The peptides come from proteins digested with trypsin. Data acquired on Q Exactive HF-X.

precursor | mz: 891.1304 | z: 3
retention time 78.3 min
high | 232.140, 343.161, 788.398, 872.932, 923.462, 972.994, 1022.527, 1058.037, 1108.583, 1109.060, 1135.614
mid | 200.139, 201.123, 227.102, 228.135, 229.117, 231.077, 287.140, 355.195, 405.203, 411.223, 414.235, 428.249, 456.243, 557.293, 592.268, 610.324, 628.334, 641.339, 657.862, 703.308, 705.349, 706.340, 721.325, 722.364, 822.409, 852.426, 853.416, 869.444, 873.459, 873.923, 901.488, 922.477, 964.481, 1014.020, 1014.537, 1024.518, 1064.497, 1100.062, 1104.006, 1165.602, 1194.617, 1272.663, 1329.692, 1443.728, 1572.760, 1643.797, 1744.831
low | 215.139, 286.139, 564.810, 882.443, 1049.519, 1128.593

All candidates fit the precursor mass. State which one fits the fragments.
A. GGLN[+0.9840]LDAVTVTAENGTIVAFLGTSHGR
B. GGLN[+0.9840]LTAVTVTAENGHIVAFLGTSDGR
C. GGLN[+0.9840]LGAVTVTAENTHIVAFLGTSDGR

B. Matched b and y ion counts: 5 for A, 25 for B and 12 for C.

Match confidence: 95%
Annotation: 200.139 is a3; 201.123 is int. VT; 215.139 is int. LT; 228.135 is b3; 229.117 is int. LN[+0.9840]; 232.140 is y2; 286.139 is int. GLN[+0.9840]; 343.161 is b4; 428.249 is a5; 456.243 is b5; 557.293 is b6; 592.268 is y6; 610.324 is b7-H2O; 628.334 is b7; 705.349 is y7; 722.364 is y14++; 822.409 is y16++; 852.426 is y8; 872.932 is y17++; 901.488 is b19-H2O++; 922.477 is y18++; 923.462 is y9; 964.481 is y19-NH3++; 972.994 is y19++; 1014.020 is y20-NH3++; 1022.527 is y10; 1049.519 is y21-NH3++; 1058.037 is y21++; 1100.062 is y22-NH3++; 1108.583 is y22++; 1135.614 is y11; 1272.663 is y12; 1329.692 is y13; 1443.728 is y14; 1572.760 is y15; 1643.797 is y16; 1744.831 is y17